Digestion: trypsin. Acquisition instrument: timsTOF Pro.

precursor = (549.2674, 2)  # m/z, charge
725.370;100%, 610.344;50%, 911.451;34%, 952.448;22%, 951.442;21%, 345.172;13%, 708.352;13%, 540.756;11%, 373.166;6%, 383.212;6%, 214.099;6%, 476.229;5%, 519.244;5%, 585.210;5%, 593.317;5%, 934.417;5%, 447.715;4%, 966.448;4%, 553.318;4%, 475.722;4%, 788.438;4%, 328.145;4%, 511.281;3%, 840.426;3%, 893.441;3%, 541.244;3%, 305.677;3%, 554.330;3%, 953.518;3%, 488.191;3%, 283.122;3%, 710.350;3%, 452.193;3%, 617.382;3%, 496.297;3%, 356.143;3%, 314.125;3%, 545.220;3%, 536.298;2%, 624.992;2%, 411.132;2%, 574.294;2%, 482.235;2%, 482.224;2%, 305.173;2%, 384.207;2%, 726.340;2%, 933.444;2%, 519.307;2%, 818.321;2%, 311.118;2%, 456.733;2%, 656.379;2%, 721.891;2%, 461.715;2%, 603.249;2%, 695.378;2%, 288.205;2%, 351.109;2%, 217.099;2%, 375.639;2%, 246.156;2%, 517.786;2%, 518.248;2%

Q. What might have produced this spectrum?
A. WWDGGIHAR, 0.99

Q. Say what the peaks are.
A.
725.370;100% y7, 610.344;50% y6, 911.451;34% y8, 952.448;22% ?, 951.442;21% ?, 345.172;13% a2, 708.352;13% y7-NH3, 540.756;11% precursor-NH3(2+), 373.166;6% b2, 383.212;6% y3, 214.099;6% ?, 476.229;5% ?, 519.244;5% ?, 585.210;5% ?, 593.317;5% y6-NH3, 934.417;5% ?, 447.715;4% y8-NH3(2+), 966.448;4% ?, 553.318;4% y5, 475.722;4% ?, 788.438;4% ?, 328.145;4% ?, 511.281;3% ?, 840.426;3% ?, 893.441;3% y8-H2O, 541.244;3% ?, 305.677;3% y6(2+), 554.330;3% ?, 953.518;3% ?, 488.191;3% b3, 283.122;3% ?, 710.350;3% ?, 452.193;3% ?, 617.382;3% ?, 496.297;3% y4, 356.143;3% ?, 314.125;3% ?, 545.220;3% b4, 536.298;2% y5-NH3, 624.992;2% ?, 411.132;2% ?, 574.294;2% ?, 482.235;2% ?, 482.224;2% ?, 305.173;2% ?, 384.207;2% ?, 726.340;2% ?, 933.444;2% ?, 519.307;2% ?, 818.321;2% ?, 311.118;2% ?, 456.733;2% ?, 656.379;2% ?, 721.891;2% ?, 461.715;2% ?, 603.249;2% ?, 695.378;2% ?, 288.205;2% ?, 351.109;2% ?, 217.099;2% ?, 375.639;2% ?, 246.156;2% y2, 517.786;2% ?, 518.248;2% ?

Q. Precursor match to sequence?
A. A theoretical m/z of 549.2674 puts the error at 0.0 ppm.

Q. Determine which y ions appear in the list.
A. y2, y3, y4, y5, y6, y7 and y8.